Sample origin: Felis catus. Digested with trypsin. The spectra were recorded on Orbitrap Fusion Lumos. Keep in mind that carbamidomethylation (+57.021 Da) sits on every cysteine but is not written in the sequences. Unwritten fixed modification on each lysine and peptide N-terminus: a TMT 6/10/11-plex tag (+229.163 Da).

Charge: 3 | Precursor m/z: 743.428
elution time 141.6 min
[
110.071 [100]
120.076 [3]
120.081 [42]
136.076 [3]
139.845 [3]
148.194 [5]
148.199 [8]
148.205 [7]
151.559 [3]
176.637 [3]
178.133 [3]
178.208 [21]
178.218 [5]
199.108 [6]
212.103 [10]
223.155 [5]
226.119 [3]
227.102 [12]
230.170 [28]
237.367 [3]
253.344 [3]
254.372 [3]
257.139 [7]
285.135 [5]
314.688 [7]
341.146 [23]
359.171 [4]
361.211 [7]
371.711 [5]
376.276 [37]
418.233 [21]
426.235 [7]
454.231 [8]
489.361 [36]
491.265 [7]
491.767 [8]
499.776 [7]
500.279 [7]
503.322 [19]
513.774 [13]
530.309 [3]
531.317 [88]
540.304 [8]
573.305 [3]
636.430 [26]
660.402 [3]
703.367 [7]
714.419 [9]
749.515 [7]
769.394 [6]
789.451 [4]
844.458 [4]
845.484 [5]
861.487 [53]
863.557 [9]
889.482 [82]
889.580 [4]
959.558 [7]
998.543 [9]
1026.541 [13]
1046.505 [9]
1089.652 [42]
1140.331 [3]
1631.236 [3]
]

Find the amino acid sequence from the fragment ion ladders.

With a charge of 3+, the precursor at m/z 743.428 amounts to 2227.262 Da as a neutral molecule.

y series (read from the C-terminus; start 19.018, water plus a proton):
y1 376.276: +357.258 = K(+229.16)
y2 489.361: +113.085 = L/I
y3 636.430: +147.069 = F
y4 749.515: +113.085 = L/I
y5 863.557: +114.042 = N
y7 1089.652: +226.095 = a mass that would fit E + P
Gap from the last y ion to MH+: 1138.62 = a gap, left open

b ladder as read from the N-terminus, with a proton (1.007) as the base:
b1 361.211: +360.204 = M with the terminal +229.16
b2 418.233: +57.022 = G
b3 531.317: +113.084 = L/I
b 889.482: +358.165 = a gap, left open
b 1026.541: +137.059 = H

The complement of y 1089.652 lies 113.08 from b 1026.541: L/I

The steps fix MGL{358.165}HL{226.095}NLFLK, where a mass stands for residues that they leave open. Any L could be I.

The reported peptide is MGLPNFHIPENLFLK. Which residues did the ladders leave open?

358.165 = PNF (calculated 358.164)
226.095 = PE (calculated 226.095)
Whole peptide: calculated 2227.259 Da, measured 2227.262.

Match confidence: near certain, 99%
Labelled peaks:
110.071,immonium H
120.081,immonium F
199.108,internal PE-CO
212.103,internal PN
227.102,internal PE
230.170,intact tag
257.139,internal FH-CO
285.135,internal FH
341.146,internal PEN
359.171,internal PNF
361.211,b1
376.276,y1
418.233,b2
454.231,internal IPEN
489.361,y2
503.322,a3
513.774,b7^2
531.317,b3
636.430,y3
749.515,y4
861.487,a6
863.557,y5
889.482,b6
998.543,a7
1026.541,b7
1089.652,y7